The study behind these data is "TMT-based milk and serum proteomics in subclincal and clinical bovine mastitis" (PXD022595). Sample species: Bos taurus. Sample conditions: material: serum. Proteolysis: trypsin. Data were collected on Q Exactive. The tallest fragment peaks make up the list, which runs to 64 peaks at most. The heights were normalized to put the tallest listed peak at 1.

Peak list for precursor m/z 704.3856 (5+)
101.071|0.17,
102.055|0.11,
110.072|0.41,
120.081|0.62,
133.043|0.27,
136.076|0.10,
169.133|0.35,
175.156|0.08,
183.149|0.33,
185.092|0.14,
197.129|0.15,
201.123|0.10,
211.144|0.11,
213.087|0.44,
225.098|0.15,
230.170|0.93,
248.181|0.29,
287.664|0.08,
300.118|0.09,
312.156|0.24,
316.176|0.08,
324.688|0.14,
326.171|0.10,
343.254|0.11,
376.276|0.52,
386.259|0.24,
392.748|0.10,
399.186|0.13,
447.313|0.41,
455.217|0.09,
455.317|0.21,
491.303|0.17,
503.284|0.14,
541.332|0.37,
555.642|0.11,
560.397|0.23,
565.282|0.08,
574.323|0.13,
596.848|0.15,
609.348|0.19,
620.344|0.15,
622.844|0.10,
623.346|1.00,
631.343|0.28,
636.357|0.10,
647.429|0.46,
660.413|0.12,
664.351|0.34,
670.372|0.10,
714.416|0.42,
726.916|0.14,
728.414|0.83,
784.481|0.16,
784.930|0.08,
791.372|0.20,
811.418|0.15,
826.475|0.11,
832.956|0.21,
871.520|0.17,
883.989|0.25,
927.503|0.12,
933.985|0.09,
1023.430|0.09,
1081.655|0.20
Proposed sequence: (tmt)-LC(cam)AGC(cam)PK(tmt)PIPVDSPDLEEPLSHSIAK(tmt) [0.99]
Error: -0.4 ppm
Protein match: Kininogen-1 (KNG1, P01044)
Observed mass: 3516.892 Da
Peak identities:
mz,ion
102.055,imm(E)
110.072,imm(H)
133.043,imm(C(cam))
169.133,int. PV-CO
183.149,int. PI-CO
185.092,int. SP
197.129,int. PV
201.123,int. LS
211.144,int. PI
213.087,int. PD
225.098,int. SH
230.170,whole tag
300.118,int. DSP
312.156,int. PVD
326.171,int. PDL
343.254,b1
376.276,y1
392.748,y5²⁺
399.186,int. PVDS
447.313,y2
455.317,int. PK(tmt)
503.284,b2
541.332,y8²⁺
555.642,y13³⁺
560.397,y3
574.323,b3
596.848,y9-H2O²⁺
623.346,b7²⁺
631.343,b4
647.429,y4
670.372,y10²⁺
726.916,y11²⁺
728.414,b9²⁺
784.481,y5
791.372,b5
826.475,b11²⁺
832.956,y13²⁺
871.520,y6
883.989,b12²⁺
927.503,b13²⁺
933.985,y15²⁺
1081.655,y8